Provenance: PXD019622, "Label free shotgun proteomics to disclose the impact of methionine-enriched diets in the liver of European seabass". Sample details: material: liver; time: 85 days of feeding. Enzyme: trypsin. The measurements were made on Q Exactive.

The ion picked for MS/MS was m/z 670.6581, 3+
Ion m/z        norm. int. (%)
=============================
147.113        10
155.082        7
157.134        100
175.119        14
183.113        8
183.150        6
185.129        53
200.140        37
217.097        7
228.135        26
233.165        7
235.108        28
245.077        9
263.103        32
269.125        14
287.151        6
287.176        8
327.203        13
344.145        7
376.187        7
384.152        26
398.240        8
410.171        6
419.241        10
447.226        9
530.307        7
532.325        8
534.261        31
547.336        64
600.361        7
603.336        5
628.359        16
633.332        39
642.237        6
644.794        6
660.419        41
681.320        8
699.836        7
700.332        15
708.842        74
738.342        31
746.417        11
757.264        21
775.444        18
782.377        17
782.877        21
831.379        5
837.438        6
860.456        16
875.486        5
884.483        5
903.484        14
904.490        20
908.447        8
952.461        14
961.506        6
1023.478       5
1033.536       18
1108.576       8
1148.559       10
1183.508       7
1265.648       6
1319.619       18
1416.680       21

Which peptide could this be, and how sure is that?
ALFDFPGNDEEDLPFRK
Estimated confidence: 99%
Close rivals: -

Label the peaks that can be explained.
147.113: y1, 547.336: y4, 660.419: y5, 775.444: y6, 904.490: y7, 1033.536: y8, 1148.559: y9, 1319.619: y11, 1416.680: y12, 708.842: y12^2, 782.377: y13^2, 185.129: b2, 447.226: b4, 530.307: y4-NH3, 699.836: y12-H2O^2, 700.332: y12-NH3^2, 831.379: y14-NH3^2, 157.134: a2, 155.082: internal PG, 235.108: internal FD-CO, 245.077: internal DE, 263.103: internal FD, 269.125: internal PGN, 376.187: internal LFD, 384.152: internal PGND, 410.171: internal FDF, 642.237: internal PGNDEE, 782.877: y13^2 iso1
Apparently also in the isolation window: NIVAVGAGFC[+57.0215]DGLGFGDNTK/3 at m/z 671.33, with 228.135: b2, 327.203: b3, 398.240: b4, 681.320: y6, 738.342: y7, 908.447: y9, 1023.478: y10, 1183.508: y11